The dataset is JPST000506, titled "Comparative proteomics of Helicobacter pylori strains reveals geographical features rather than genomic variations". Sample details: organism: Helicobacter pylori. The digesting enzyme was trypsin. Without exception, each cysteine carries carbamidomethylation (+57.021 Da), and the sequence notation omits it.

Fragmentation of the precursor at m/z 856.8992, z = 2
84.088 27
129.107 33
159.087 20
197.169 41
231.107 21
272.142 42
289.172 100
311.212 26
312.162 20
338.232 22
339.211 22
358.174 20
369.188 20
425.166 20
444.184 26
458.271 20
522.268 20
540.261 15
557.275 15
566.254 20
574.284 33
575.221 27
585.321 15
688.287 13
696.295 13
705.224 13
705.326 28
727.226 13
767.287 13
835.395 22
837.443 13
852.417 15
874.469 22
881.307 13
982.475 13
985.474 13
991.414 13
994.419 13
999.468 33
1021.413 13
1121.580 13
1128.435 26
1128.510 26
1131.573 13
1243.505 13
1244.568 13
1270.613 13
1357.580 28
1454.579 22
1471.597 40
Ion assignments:
- y2, 289.172
- y5, 574.284
- y6, 705.326
- y7, 852.417
- y8, 999.468
- y9, 1128.510
- y10, 1243.505
- y11, 1357.580
- y12, 1471.597
- b5, 585.321
- y2-NH3, 272.142
- y4-NH3, 444.184
- y5-NH3, 557.275
- y6-NH3, 688.287
- y7-NH3, 835.395
- y8-NH3, 982.475
- y12-NH3, 1454.579
- b3-NH3, 339.211
- b8-NH3, 991.414
Candidates:
  KINNDEFFMIGDNR (prob. 99%)
Calculated monoisotopic mass: 1711.7988 Da
Mass error: -8.7 ppm
Matched intensity: 47%
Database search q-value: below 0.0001
Observed mass: 1711.784 Da
Order not shown by the fragments: K1-I2, I10-D12, N13-R14